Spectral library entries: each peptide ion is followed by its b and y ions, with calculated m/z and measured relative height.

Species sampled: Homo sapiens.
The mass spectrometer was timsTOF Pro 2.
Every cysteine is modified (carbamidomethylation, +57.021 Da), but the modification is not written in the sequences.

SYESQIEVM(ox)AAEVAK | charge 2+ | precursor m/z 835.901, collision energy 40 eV
mz 588.335 intensity 833 id y6, mz 595.236 intensity 1000 id b5, mz 708.320 intensity 576 id b6, mz 735.371 intensity 576 id y7, mz 834.439 intensity 631 id y8, mz 837.362 intensity 545 id b7, mz 963.482 intensity 651 id y9, mz 1076.566 intensity 621 id y10
mz 1083.466 intensity 414 id b9

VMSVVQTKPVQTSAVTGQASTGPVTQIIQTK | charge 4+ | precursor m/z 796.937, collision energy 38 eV
mz 318.148 intensity 310 id b3, mz 376.219 intensity 589 id y3, mz 417.217 intensity 751 id b4, mz 489.303 intensity 572 id y4, mz 514.311 intensity 542 id y9²⁺, mz 516.285 intensity 616 id b5, mz 542.822 intensity 450 id y10²⁺, mz 593.346 intensity 1000 id y11²⁺
mz 644.344 intensity 424 id b6, mz 649.860 intensity 489 id b12²⁺, mz 728.895 intensity 755 id b14²⁺, mz 730.446 intensity 747 id y6, mz 745.391 intensity 699 id b7, mz 778.429 intensity 502 id b15²⁺, mz 828.953 intensity 153 id b16²⁺, mz 831.493 intensity 288 id y7
mz 930.562 intensity 345 id y8, mz 1027.615 intensity 511 id y9, mz 1069.607 intensity 275 id b10, mz 1084.636 intensity 537 id y10, mz 1185.684 intensity 327 id y11, mz 1197.666 intensity 620 id b11, mz 1272.716 intensity 458 id y12

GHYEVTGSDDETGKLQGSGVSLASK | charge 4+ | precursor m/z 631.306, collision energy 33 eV
mz 234.145 intensity 210 id y2, mz 305.182 intensity 378 id y3, mz 344.158 intensity 56 id b6²⁺, mz 358.151 intensity 440 id b3, mz 372.669 intensity 373 id b7²⁺, mz 374.714 intensity 138 id y8²⁺, mz 416.185 intensity 225 id b8²⁺, mz 418.266 intensity 276 id y4
mz 487.194 intensity 404 id b4, mz 505.298 intensity 445 id y5, mz 586.262 intensity 1000 id b5, mz 587.843 intensity 269 id y12²⁺, mz 604.366 intensity 263 id y6, mz 616.354 intensity 854 id y13²⁺, mz 646.257 intensity 205 id b12²⁺, mz 661.388 intensity 202 id y7
mz 666.878 intensity 427 id y14²⁺, mz 687.310 intensity 235 id b6, mz 731.399 intensity 524 id y15²⁺, mz 744.331 intensity 315 id b7, mz 748.420 intensity 320 id y8, mz 788.912 intensity 611 id y16²⁺, mz 795.358 intensity 133 id b15²⁺, mz 805.441 intensity 491 id y9
mz 831.363 intensity 333 id b8, mz 846.426 intensity 320 id y17²⁺, mz 918.453 intensity 292 id y19²⁺, mz 933.500 intensity 517 id y10, mz 946.390 intensity 171 id b9, mz 1046.584 intensity 92 id y11, mz 1052.974 intensity 412 id b21²⁺, mz 1061.417 intensity 307 id b10
mz 1231.700 intensity 223 id y13

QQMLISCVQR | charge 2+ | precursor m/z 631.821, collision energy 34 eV
mz 257.124 intensity 362 id b2, mz 388.165 intensity 403 id b3, mz 501.249 intensity 162 id b4, mz 562.277 intensity 183 id y4, mz 614.333 intensity 247 id b5, mz 649.309 intensity 1000 id y5, mz 762.393 intensity 342 id y6, mz 875.477 intensity 100 id y7
mz 1006.517 intensity 192 id y8, mz 1134.576 intensity 208 id y9

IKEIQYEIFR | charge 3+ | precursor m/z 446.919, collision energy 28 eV
mz 371.229 intensity 1000 id b3, mz 435.271 intensity 568 id y3, mz 509.284 intensity 342 id b8²⁺, mz 564.314 intensity 393 id y4, mz 612.372 intensity 277 id b5, mz 613.332 intensity 179 id y9²⁺, mz 727.377 intensity 250 id y5, mz 775.435 intensity 271 id b6
mz 855.436 intensity 482 id y6, mz 968.520 intensity 262 id y7

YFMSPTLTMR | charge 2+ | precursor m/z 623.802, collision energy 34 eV
mz 311.139 intensity 452 id b2, mz 407.207 intensity 439 id y3, mz 442.180 intensity 272 id b3, mz 520.291 intensity 176 id y4, mz 529.212 intensity 414 id b4, mz 621.339 intensity 498 id y5, mz 718.392 intensity 619 id y6, mz 805.424 intensity 1000 id y7
mz 936.464 intensity 715 id y8, mz 1083.533 intensity 335 id y9